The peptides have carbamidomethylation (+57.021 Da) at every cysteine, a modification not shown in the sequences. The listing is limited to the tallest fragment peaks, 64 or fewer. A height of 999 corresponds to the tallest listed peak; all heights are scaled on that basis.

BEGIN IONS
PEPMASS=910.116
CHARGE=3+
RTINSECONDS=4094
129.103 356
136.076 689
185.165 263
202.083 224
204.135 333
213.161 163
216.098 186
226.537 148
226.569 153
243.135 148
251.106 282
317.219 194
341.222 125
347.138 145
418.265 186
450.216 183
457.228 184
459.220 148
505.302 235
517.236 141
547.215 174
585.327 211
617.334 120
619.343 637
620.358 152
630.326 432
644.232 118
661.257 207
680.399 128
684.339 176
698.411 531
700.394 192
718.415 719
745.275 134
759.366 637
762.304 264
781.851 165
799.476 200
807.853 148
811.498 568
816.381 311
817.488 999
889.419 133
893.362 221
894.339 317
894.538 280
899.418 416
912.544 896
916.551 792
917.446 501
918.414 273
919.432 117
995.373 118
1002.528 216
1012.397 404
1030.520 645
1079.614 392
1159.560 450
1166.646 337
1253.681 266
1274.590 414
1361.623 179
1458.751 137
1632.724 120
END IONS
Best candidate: RDGSTLEGTIEDSNSSYVVVNSTLGK
Match confidence: 99%
Formula: C113H186N32O46
Monoisotopic mass: 2727.3199 Da
Share of listed intensity explained: 61%
Protein's organism: Fervidobacterium pennivorans
Precursor neutral mass: 2727.326 Da
Residues the ladder does not order: R1-T5, G25-K26
What each peak is: y2 at 204.135, y3 at 317.219, y4 at 418.265, y5 at 505.302, y6 at 619.343, y7 at 718.415, y8 at 817.488, y9 at 916.551, y10 at 1079.614, y11 at 1166.646, y12 at 1253.681, b5 at 517.236, b6 at 630.326, b7 at 759.366, b8 at 816.381, b9 at 917.446, b9(2+) at 459.220, b10 at 1030.520, b11 at 1159.560, b12 at 1274.590, b13 at 1361.623, b15(2+) at 781.851, y1-H2O at 129.103, y7-H2O at 700.394, y8-H2O at 799.476, b9-H2O at 899.418, b9-H2O(2+) at 450.216, b16-NH3 at 1632.724, a10 at 1002.528, internal-SN at 202.083, internal-LE at 243.135, Imm-Y at 136.076

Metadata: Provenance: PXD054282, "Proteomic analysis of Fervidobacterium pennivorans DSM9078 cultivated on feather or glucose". The sample was obtained from Fervidobacterium pennivorans DSM 9078. Recorded for this sample: strain: DSM 9078; genome: CP003260. Digestion of the proteins employed trypsin. Mass spectrometer used: Orbitrap Exploris 480.